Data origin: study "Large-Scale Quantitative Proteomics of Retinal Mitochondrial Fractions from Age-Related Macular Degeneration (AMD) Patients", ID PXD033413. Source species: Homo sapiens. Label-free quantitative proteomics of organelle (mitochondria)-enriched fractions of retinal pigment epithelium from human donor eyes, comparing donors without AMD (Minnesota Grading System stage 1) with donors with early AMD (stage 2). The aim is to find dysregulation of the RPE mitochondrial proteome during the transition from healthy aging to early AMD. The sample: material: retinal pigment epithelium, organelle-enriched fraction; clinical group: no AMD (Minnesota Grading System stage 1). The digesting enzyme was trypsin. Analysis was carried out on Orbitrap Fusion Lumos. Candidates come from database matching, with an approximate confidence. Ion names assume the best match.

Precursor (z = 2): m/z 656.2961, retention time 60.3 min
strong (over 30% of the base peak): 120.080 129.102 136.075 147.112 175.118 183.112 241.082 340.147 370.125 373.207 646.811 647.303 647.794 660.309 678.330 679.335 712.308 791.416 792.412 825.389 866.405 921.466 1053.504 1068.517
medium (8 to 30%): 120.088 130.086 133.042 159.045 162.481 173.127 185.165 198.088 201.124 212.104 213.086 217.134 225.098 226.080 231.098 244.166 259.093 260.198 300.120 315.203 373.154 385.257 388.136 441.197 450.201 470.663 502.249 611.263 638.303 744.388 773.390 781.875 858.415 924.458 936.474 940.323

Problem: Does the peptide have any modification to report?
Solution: Yes. Modification(s): carbamidomethylation on C7.

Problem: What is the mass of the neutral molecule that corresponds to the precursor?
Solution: Evaluating 2 × (m/z − 1.00728) gives 1310.578 Da.

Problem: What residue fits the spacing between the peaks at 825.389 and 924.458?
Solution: Difference 99.069, in line with valine (V) (residue mass 99.068).

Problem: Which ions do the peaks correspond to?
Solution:
- immonium F, 120.08
- immonium C(cam), 133.04
- y1, 175.12
- a2, 231.10
- b2-H2O, 241.08
- b2, 259.09
- b3-H2O, 370.13
- b3, 388.14
- y4, 611.26
- p-H2O(2+), 647.30
- p-NH3(2+), 647.79
- y5, 712.31
- y6, 825.39
- y7, 924.46
- y8, 1053.50

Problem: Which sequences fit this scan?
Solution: EEEVITC(cam)FER
ID confidence: 99%